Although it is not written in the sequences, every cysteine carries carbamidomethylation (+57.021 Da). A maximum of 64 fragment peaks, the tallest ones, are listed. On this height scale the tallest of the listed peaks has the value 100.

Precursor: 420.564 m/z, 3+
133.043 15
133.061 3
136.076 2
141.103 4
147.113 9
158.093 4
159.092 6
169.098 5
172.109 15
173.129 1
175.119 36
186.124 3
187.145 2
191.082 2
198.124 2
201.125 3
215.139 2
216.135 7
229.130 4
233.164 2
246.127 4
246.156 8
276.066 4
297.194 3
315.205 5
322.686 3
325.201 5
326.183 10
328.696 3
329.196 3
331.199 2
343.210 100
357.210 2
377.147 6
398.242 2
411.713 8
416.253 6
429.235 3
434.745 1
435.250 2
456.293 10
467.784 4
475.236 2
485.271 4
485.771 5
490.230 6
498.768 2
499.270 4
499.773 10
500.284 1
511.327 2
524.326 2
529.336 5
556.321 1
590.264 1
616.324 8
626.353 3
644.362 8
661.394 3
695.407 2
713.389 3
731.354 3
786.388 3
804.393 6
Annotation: y1 +R at 175.119, y2 +A at 246.156, y3 +P at 343.210, y3^2 at 172.109, y4 +I at 456.293, y5 +C at 616.324, y6 +D at 731.354, b2 +SK at 216.135, b3 +V at 315.205, b4 +T at 416.253, b5 +L at 529.336, b6 +D at 644.362, b6^2 at 322.686, b7 +C at 804.393, y1-NH3 at 158.093, y2-NH3 at 229.130, y3-H2O at 325.201, y3-NH3 at 326.183, b2-H2O at 198.124, b3-H2O at 297.194, b4-H2O at 398.242, b5-H2O at 511.327, b6-H2O at 626.353, b7-H2O at 786.388, b9-H2O^2 at 498.768, int PA-CO at 141.103, int PA at 169.098, int VT-CO at 173.129, int TL-CO at 187.145, int VT at 201.125, int TL at 215.139, int DC at 276.066, int VTLD at 429.235, imm C(cam) at 133.043
Top candidate: SKVTLDCIPAR
How sure: 0.99
Chemical formula: C53H94N16O17S | Calculated monoisotopic mass: 1258.6704 Da | Bond coverage: 9 of 10 | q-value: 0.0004 | Source protein: Transferrin (692564, O97158) | Organism: Bombyx mori | Measured neutral mass: 1258.670 Da

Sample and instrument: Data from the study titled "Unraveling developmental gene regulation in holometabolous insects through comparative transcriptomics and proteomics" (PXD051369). Species sampled: Bombyx mori. The enzyme used for digestion was trypsin. MS2 spectra: HCD, acquired on Orbitrap Exploris 480.